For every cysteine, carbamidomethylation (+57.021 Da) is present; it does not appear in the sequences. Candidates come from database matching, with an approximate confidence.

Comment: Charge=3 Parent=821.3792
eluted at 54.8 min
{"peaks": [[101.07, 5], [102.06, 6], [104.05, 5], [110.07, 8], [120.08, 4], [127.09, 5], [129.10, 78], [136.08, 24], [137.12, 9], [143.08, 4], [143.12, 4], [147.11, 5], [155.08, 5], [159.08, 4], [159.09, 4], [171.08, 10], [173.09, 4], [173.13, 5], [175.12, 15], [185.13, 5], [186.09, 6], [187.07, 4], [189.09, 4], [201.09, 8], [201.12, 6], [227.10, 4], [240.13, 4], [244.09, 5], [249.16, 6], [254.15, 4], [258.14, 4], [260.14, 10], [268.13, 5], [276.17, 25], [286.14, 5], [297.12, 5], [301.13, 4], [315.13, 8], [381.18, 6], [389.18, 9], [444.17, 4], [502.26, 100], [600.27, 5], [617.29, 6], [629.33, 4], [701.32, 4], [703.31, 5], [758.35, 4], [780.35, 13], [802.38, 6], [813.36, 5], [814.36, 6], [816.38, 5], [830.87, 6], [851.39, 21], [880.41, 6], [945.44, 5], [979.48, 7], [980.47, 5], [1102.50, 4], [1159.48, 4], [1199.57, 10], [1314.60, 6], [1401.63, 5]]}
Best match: MKENAEVGTTSN[Deamidated]GYKAYDPETR (secure, 99%)
Elemental formula: C103H160N28O40S
Calculated mass: 2461.1067 Da
Share of listed intensity explained: 63%
Protein match: Desmocollin-2 (DSC2, Q02487)
Residues: 480-501
Species: Homo sapiens
Neutral mass: 2461.116 Da
Annotated peaks:
imm(E)	102.06
imm(M)	104.05
imm(Y)	136.08
internal GT	159.08
internal TS-18	171.08
internal AE-28	173.09
y1	175.12
internal NA	186.09
internal TS	189.09
internal AE	201.09
internal PE	227.10
internal KE-18	240.13
internal EN	244.09
internal KE	258.14
b2	260.14
internal EVG-18	268.13
y2	276.17
internal EVG	286.14
internal ENA-18	297.12
internal ENA	315.13
b3	389.18
internal ENAE	444.17
y4	502.26
y5	617.29
y12^2	701.32
b6	703.31
y6	780.35
b7	802.38
y15^2	830.87
y7	851.39
y16^2	880.41
y8	979.48
y10	1199.57
y11	1314.60
y12	1401.63

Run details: organism=Homo sapiens. Sample details: material: breast tumour tissue (FFPE) spiked with super-SILAC mix. The sample was digested using trypsin. Fragmentation was carried out by HCD.